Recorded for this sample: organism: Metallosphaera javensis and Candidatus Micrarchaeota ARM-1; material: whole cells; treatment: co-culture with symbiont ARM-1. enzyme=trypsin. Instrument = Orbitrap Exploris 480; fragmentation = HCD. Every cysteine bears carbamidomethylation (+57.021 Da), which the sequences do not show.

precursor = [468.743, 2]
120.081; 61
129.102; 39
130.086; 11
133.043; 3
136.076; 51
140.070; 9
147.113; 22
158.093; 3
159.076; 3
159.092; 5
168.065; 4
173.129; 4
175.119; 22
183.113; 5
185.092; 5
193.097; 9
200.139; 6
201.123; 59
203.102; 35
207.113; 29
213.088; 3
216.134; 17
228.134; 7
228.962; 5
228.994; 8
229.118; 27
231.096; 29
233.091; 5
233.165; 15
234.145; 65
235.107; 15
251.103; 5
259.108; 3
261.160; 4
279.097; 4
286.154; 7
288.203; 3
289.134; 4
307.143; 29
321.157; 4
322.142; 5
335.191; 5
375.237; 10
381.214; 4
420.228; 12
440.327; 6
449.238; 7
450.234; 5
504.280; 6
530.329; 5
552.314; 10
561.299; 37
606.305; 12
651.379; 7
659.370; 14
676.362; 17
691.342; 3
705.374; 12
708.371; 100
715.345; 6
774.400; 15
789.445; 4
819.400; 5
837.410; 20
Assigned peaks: 120.081 [Imm-F]; 158.093 [y1-NH3]; 175.119 [y1]; 201.123 [a2]; 229.118 [b2]; 288.203 [y2]; 375.237 [y3]; 504.280 [y4]; 561.299 [y5]; 691.342 [y6-NH3]; 708.371 [y6]; 819.400 [y7-H2O]; 837.410 [y7]
Candidate peptides:
* VEFGESIR | 99%
Explained intensity: 37%; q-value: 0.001; Measured neutral mass: 935.471 Da; Stretches of unproven order: none
Probably mixed in: FLNINTSK [z=2] - 147.113 [y1]; 234.145 [y2]; 261.160 [b2]; 335.191 [y3]; 449.238 [y4]; 676.362 [y6]; 789.445 [y7]